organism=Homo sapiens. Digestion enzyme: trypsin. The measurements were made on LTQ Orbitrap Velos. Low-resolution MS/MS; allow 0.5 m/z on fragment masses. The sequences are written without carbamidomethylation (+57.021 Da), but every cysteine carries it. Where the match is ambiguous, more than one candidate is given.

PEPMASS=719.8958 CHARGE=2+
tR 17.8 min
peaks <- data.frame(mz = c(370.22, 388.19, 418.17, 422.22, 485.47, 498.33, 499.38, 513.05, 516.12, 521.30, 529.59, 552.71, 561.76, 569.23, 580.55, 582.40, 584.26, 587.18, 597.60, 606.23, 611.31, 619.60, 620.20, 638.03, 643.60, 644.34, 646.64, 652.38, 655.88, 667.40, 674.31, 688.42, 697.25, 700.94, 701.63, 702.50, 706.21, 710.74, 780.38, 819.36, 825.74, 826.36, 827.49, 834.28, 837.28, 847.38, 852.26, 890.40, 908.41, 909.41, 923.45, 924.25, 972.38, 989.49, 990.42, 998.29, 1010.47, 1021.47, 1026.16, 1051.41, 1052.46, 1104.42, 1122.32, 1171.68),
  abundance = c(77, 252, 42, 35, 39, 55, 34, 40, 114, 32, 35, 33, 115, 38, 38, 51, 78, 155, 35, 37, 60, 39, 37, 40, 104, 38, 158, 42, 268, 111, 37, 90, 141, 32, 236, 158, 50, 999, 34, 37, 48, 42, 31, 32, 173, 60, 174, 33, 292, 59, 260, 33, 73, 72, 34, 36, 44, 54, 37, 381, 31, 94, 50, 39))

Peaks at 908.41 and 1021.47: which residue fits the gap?
The spacing comes out at 113.06. That corresponds to leucine or isoleucine (L/I), residue mass 113.08.

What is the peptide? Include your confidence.
- GCVTIAIHAKPGSK: confident

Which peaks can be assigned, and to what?
y4 388.19; b4 418.17; b5-H2O 513.05; y5 516.12; y11^2 561.76; y6-H2O 569.23; b6-H2O 584.26; y6 587.18; b13^2 646.64; b7-H2O 697.25; y7-H2O 706.21; prec-H2O^2 710.74; y8-H2O 819.36; b8-H2O 834.28; y8 837.28; b8 852.26; y9-H2O 890.40; y9 908.41; y9+i 909.41; b9 923.45; y10 1021.47; b10 1051.41; b10+i 1052.46; y11-H2O 1104.42

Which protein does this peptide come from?
UPF0235 protein C15orf40 (C15orf40, Q8WUR7), residues 61 to 74.